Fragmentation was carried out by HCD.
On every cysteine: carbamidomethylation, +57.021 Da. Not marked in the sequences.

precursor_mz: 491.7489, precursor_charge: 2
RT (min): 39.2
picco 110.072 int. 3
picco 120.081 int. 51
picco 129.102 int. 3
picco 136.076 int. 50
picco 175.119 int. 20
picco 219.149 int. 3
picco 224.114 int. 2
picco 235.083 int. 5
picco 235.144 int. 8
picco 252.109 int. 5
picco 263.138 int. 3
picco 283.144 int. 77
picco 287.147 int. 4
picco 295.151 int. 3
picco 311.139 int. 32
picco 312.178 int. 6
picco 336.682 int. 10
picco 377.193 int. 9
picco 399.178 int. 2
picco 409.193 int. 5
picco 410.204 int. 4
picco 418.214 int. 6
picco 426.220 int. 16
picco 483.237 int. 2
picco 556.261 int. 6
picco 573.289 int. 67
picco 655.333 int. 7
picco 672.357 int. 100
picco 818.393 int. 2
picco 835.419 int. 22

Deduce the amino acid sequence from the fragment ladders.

The neutral mass of the precursor (m/z 491.7489, 2+) is 981.483 Da.

For the y series, read from the C-terminus and start from water plus a proton (19.018):
y1 175.119: +156.101 = R
y2 312.178: +137.059 = H
y3 426.220: +114.042 = N
y4 573.289: +147.069 = F
y5 672.357: +99.068 = V
y6 835.419: +163.062 = Y
Remaining mass between the last y ion and MH+: 147.07 = F

b series, read from the N-terminus, starting from a proton (1.007):
b2 311.139: +310.132 = a mass that would fit F + Y
b3 410.204: +99.065 = V

Calculated mass 981.482 Da; matched peptide FYVFNHR.

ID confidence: near certain, 99%
Identified fragments: 110.072 H immonium, 120.081 F immonium, 136.076 Y immonium, 175.119 y1, 224.114 int(NH-CO), 235.144 int(YV-CO), 252.109 int(NH), 263.138 int(YV), 283.144 a2, 287.147 y4++, 295.151 y2-NH3, 311.139 b2, 312.178 y2, 336.682 y5++, 399.178 int(FNH), 409.193 y3-NH3, 410.204 b3, 418.214 y6++, 426.220 y3, 483.237 p-NH3++, 556.261 y4-NH3, 573.289 y4, 655.333 y5-NH3, 672.357 y5, 818.393 y6-NH3, 835.419 y6